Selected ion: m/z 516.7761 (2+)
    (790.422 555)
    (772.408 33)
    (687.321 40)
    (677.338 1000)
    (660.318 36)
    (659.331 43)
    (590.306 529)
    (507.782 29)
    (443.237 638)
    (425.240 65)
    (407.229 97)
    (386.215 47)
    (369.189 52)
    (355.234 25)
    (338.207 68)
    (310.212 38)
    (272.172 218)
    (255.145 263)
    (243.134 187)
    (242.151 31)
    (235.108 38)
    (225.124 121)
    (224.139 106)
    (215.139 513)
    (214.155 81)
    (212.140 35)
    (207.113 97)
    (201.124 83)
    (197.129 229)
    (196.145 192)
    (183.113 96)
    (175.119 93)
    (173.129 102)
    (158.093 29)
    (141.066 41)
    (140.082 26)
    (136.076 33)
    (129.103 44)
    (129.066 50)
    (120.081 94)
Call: Q(+0.98)LLSFGNPR (0.90); alternatively QLLSFGNPR as its M+1 isotope (0.10)
The extra dalton could be deamidation or an isotope peak.
Modifications: deamidation on Q1
Elemental formula: C46H73N13O14
Monoisotopic mass: 1031.5400 Da
Bond coverage: 7 of 8
Protein match: Tyrosine-protein kinase Fyn (FYN, P06241)
Location: 162-170
Species: Homo sapiens
Residues the ladder does not order: Q1-L2
Peak assignments (first sequence):
immonium F: 120.08
y1-NH3: 158.09
internal LS-CO: 173.13
y1: 175.12
internal LS-H2O: 183.11
internal LS: 201.12
internal SF-CO: 207.11
a2: 215.14
b2-H2O: 225.12
internal SF: 235.11
b2: 243.13
y2-NH3: 255.15
y2: 272.17
b3-H2O: 338.21
y3-NH3: 369.19
y3: 386.22
b4-H2O: 425.24
y4: 443.24
y5: 590.31
y6-H2O: 659.33
y6: 677.34
y7-H2O: 772.41
y7: 790.42

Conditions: The sample comes from Homo sapiens. The digest was prepared with trypsin. Precursor fragmentation: HCD.